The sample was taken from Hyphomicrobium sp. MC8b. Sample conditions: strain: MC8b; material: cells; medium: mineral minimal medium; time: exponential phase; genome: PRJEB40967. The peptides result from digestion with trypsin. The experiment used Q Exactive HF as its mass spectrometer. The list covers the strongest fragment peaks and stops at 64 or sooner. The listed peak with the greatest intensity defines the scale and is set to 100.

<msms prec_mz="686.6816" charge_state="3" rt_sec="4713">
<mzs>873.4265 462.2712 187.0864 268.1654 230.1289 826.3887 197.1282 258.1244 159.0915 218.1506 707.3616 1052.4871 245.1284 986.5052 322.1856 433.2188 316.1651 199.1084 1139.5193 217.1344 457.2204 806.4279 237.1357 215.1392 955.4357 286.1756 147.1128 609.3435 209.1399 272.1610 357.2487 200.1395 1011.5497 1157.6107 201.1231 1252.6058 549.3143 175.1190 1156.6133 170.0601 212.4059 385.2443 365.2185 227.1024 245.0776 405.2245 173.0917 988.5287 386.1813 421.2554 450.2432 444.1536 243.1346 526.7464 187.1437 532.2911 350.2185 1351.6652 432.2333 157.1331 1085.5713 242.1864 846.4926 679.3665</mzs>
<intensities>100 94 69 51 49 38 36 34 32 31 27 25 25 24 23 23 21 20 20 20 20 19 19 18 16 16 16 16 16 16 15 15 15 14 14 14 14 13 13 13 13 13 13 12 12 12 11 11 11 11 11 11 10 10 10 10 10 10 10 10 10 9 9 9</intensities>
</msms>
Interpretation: AWQALHVLSPEGC(+57.02)FPFAK [very high]
Modified residues: carbamidomethylation on C13
Formula: C97H140N24O24S
Calculated monoisotopic mass: 2057.0193 Da
Precursor error: +1.8 ppm
Residues the ladder does not order: A1-W2, L5-H6, G12-C13
Marked peaks: y1 (147.11), y2 (218.15), y3 (365.22), y4 (462.27), y5 (609.34), y7 (826.39), y8 (955.44), y9 (1052.49), y9++ (526.75), y10 (1139.52), y11 (1252.61), y12 (1351.67), b2 (258.12), b3 (386.18), b4 (457.22), b6 (707.36), b7 (806.43), y2-H2O (200.14), y2-NH3 (201.12), b9-H2O (988.53), a2 (230.13), a6 (679.37), int(PFA) (316.17), int(ALH) (322.19), int(LHV) (350.22), int(ALHV) (421.26), int(PEGC(+57.02)) (444.15), int(QALH) (450.24), imm W (159.09)
Probably co-isolated: ITAVIPYFGYAR (2+), giving y1 (175.12), b2 (215.14), b3 (286.18), b4 (385.24), y7 (873.43), y8 (986.51), y9 (1085.57), y10 (1156.61)